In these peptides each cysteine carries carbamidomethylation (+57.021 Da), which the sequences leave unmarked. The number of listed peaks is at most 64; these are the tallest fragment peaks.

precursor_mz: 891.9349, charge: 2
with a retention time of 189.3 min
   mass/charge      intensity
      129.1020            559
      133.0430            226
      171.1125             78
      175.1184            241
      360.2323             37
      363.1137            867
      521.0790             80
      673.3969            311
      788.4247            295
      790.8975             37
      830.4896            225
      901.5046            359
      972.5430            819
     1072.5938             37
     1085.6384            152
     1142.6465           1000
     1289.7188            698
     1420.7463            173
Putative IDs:
1. MACMFGLAIDAEIGKR - 99%
Modifications: only the fixed ones; Formula: C76H127N21O22S3; Theoretical neutral mass: 1781.8627 Da; Precursor mass error: -4.2 ppm; Matched intensity: 85%; Bond coverage: 11 of 15; Source protein: Aspartyl/glutamyl-tRNA(Asn/Gln) amidotransferase subunit B (gatB, Q88PC0); Protein's organism: Pseudomonas putida; Observed mass: 1781.855 Da; Stretches of unproven order: M1-A2, A11-I13, G14-K15
Peaks accounted for:
ion	m/z
imm C(cam)	133.0430
internal-GL	171.1125
y1	175.1184
y3	360.2323
b3	363.1137
y6	673.3969
y7	788.4247
y14²⁺	790.8975
y8	901.5046
y9	972.5430
y10	1085.6384
y11	1142.6465
y12	1289.7188
y13	1420.7463

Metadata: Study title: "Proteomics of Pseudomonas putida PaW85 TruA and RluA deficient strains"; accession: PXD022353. Sample species: Pseudomonas putida KT2440. Experimental condition: strain: PaW85 (KT2440 isogenic); material: whole cells; genotype: rluA deletion; medium: M9 glucose + casamino acids; time: mid-log phase. Peptides were produced with trypsin as the protease. The instrument in this experiment was LTQ Orbitrap XL.